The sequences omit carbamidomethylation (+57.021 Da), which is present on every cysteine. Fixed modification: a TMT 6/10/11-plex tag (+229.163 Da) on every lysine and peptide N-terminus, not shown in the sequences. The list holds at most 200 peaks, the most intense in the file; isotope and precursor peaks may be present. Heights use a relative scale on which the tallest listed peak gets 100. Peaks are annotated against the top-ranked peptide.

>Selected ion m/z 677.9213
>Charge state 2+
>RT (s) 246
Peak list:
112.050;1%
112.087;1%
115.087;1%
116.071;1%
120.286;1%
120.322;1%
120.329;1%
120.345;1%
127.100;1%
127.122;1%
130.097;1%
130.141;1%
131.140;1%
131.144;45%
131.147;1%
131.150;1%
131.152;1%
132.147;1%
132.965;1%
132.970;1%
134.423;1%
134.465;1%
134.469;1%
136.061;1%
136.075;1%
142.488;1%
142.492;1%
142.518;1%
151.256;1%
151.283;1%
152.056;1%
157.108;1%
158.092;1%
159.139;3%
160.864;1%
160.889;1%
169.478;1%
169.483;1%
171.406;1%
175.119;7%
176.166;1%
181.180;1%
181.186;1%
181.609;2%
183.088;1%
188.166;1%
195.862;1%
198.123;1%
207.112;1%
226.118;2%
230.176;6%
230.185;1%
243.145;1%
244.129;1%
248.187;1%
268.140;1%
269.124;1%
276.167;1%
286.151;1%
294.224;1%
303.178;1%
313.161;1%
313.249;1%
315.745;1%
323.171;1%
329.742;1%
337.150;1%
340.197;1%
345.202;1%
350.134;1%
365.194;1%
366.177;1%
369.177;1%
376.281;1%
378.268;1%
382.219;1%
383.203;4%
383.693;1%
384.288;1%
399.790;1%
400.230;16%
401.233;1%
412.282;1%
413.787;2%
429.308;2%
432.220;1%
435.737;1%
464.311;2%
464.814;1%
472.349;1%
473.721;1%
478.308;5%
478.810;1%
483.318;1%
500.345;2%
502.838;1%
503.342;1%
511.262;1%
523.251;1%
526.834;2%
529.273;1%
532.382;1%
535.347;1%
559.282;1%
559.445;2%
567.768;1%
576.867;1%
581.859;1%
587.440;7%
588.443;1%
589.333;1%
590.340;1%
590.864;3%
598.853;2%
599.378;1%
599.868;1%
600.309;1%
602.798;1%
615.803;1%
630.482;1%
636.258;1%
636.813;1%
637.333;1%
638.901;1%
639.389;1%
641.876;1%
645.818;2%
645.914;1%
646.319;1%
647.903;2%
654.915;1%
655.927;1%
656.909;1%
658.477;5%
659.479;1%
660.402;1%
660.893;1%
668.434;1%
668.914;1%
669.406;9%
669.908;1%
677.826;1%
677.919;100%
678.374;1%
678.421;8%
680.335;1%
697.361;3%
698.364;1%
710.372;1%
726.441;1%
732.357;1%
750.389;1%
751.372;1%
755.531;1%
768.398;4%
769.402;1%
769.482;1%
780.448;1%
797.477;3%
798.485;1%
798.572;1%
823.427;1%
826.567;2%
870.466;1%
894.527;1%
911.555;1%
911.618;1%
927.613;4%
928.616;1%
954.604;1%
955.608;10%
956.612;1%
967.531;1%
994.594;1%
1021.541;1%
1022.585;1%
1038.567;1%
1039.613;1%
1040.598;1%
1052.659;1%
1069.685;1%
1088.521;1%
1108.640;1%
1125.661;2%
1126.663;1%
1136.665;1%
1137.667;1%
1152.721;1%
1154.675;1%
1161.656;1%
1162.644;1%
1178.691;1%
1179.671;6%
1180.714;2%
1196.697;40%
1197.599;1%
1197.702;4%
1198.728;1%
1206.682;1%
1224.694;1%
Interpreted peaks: {"677.919": "precursor²⁺", "131.144": "reporter ion", "400.230": "y3", "955.608": "b5", "669.406": "precursor-NH3²⁺", "678.421": "precursor²⁺ iso1", "587.440": "b1", "175.119": "y1", "478.308": "b5²⁺", "658.477": "b2", "383.203": "y3-NH3", "927.613": "a5", "768.398": "y7", "697.361": "y6", "590.864": "b7²⁺", "826.567": "b4", "526.834": "b6²⁺", "413.787": "b4²⁺", "1180.714": "b7", "559.445": "a1", "630.482": "a2", "798.572": "a4", "130.141": "reporter ion", "668.914": "precursor-H2O²⁺", "1152.721": "a7", "286.151": "y2-NH3", "131.147": "reporter ion", "158.092": "y1-NH3", "680.335": "y6-NH3", "669.908": "precursor-NH3²⁺ iso1", "956.612": "b5 iso1", "131.152": "reporter ion", "478.810": "b5²⁺ iso1", "401.233": "y3 iso1", "751.372": "y7-NH3", "131.150": "reporter ion", "529.273": "y4", "112.087": "immonium R-NH3", "928.616": "a5 iso1", "698.364": "y6 iso1", "511.262": "y4-H2O", "600.309": "y5", "127.122": "reporter ion", "769.402": "y7 iso1", "755.531": "b3", "303.178": "y2", "131.140": "reporter ion", "1052.659": "b6", "588.443": "b1 iso1", "659.479": "b2 iso1", "750.389": "y7-H2O", "581.859": "b7-H2O²⁺"}
Hits:
1. KAPAEPQR, very strong, 98%
Calculated monoisotopic mass: 1353.8134 Da; Precursor error: +10.8 ppm; Explained intensity: 66%; Bond coverage: 7 of 7; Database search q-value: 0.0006; Protein match: Dihydrolipoyl dehydrogenase (lpdA, P0A9P2); Location: 256-263; Precursor neutral mass: 1353.828 Da; Residues whose order the peaks leave open: none

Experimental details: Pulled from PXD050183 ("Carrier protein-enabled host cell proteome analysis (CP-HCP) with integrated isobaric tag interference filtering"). Taxonomy: Escherichia coli. DH5-alpha E. coli grown in LB, lysed, trypsin-digested, TMT-labelled and multiplexed with varying carrier proteome and BSA; analysed on Orbitrap Fusion by data-dependent MS2 or SPS-MS3 with real-time search. The digest was prepared with trypsin. The fragmentation method was HCD, and the measurements were made on Orbitrap Fusion.